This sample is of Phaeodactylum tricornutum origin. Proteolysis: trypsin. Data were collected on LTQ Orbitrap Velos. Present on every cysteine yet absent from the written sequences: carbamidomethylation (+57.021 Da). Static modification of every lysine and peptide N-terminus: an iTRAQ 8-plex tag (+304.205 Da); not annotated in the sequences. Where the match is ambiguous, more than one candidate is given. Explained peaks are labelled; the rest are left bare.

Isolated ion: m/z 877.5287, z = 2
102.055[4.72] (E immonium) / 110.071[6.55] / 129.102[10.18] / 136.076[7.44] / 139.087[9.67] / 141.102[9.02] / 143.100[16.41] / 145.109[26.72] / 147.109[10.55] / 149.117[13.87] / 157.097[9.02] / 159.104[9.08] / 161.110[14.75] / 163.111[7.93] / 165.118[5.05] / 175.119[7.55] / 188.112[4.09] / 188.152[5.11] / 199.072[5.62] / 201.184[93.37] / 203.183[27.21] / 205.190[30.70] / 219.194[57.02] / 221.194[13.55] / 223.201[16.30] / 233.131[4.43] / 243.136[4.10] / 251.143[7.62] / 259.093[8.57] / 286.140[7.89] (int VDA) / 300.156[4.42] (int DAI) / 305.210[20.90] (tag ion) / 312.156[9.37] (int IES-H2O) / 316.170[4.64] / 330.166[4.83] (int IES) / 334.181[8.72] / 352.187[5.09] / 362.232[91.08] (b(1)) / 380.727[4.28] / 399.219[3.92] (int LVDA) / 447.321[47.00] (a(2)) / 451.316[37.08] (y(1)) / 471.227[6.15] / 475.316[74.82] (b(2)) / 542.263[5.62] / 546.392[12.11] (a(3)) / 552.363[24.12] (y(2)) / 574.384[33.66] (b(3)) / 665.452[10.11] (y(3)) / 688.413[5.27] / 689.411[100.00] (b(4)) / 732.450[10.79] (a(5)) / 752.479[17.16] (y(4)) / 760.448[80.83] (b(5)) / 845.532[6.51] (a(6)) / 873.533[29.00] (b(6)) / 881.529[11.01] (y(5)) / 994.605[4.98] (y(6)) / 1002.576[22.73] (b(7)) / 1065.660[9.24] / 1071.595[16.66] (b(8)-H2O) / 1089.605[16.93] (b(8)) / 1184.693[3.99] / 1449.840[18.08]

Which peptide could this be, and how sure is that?
- GLVDAIESLTK (0.99)

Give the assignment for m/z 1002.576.
m/z 1002.576 represents b(7), namely the first 7 residues (GLVDAIE), charge 1+.

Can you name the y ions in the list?
y1, y2, y3, y4, y5 and y6.